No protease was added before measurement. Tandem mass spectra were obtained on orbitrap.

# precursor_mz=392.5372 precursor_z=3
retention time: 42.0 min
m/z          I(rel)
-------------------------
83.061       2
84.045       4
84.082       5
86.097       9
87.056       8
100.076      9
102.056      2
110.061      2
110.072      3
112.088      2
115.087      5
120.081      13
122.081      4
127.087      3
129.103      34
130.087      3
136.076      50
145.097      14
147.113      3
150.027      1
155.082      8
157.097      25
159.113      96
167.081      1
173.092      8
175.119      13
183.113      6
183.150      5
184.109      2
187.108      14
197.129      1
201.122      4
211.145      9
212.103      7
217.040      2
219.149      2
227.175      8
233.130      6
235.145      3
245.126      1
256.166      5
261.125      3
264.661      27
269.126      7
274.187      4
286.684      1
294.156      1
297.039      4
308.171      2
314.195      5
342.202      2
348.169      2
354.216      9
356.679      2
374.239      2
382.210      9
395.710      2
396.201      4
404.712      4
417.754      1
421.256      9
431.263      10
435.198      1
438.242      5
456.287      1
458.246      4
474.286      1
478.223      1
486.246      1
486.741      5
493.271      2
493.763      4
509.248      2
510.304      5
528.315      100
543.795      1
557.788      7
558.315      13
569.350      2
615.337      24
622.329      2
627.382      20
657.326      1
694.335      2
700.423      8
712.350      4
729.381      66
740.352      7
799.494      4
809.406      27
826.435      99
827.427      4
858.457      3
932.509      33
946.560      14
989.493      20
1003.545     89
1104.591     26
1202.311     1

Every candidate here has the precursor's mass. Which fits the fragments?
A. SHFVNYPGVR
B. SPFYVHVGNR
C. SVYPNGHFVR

Candidate C: SVYPNGHFVR.

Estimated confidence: very strong
Matched peaks:
- 87.056: immonium N
- 110.072: immonium H
- 112.088: immonium R-NH3
- 120.081: immonium F
- 136.076: immonium Y
- 159.113: a2
- 175.119: y1
- 184.109: int. PN-CO
- 187.108: b2
- 212.103: int. PN
- 233.130: int. YP-CO
- 261.125: int. YP
- 269.126: int. PNG
- 274.187: y2
- 308.171: y5 2+
- 356.679: y6-NH3 2+
- 421.256: y3
- 486.741: y8-NH3 2+
- 558.315: y4
- 615.337: y5
- 712.350: y6-NH3
- 729.381: y6
- 809.406: y7-NH3
- 826.435: y7
- 989.493: y8